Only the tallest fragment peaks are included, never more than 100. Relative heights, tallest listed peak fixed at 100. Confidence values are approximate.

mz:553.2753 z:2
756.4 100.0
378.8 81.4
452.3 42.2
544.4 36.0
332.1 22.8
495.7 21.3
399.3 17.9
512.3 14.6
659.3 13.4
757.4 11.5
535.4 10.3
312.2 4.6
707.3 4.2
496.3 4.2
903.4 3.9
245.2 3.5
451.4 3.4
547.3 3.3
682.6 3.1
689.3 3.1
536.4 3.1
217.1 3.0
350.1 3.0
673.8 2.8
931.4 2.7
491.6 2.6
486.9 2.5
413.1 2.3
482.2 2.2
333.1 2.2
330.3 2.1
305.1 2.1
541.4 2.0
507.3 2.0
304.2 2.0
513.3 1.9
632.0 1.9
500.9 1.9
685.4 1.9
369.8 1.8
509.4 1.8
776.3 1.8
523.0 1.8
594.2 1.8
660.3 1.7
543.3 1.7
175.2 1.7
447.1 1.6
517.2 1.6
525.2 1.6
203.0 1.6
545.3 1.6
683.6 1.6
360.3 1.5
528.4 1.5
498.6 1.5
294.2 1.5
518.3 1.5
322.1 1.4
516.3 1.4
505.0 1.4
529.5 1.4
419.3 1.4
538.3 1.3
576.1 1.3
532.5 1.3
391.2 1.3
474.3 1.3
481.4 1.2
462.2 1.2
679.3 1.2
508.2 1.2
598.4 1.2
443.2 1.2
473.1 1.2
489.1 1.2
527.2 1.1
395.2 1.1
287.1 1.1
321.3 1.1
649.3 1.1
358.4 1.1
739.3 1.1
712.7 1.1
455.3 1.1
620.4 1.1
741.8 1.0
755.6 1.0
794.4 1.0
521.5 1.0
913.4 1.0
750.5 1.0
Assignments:
y(2) +HR 312.2
y(3) +S 399.3
y(4) +L 512.3
y(5) +F 659.3
y(5)^2 330.3
y(6) +P 756.4
y(6)^2 378.8
y(7)^2 +F 452.3
y(8)^2 +S 495.7
b(3) +DSF 350.1
b(6) +PFL 707.3
b(8) +SH 931.4
b(3)-H2O 332.1
b(6)-H2O 689.3
parent-H2O^2 544.4
y(4) 13C 513.3
y(5) 13C 660.3
y(6) 13C 757.4
Possible peptides:
1) DSFPFLSHR [0.99]
PTMs: none
Elemental formula: C51H72N14O14
Calculated mass: 1104.5352 Da
Precursor error: +0.7 ppm
Share of listed intensity explained: 74%
Bonds covered: 8 of 8
From protein: ALK tyrosine kinase receptor (ALK, Q9UM73)
Location: 251-259
Organism: Homo sapiens

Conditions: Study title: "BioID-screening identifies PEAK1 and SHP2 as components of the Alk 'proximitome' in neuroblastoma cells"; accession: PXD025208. Biological source: Homo sapiens. Proteins were digested with trypsin. Fragment spectra were generated by CID and measured on Orbitrap Fusion Lumos. Expect fragment mass errors of up to 0.5 m/z.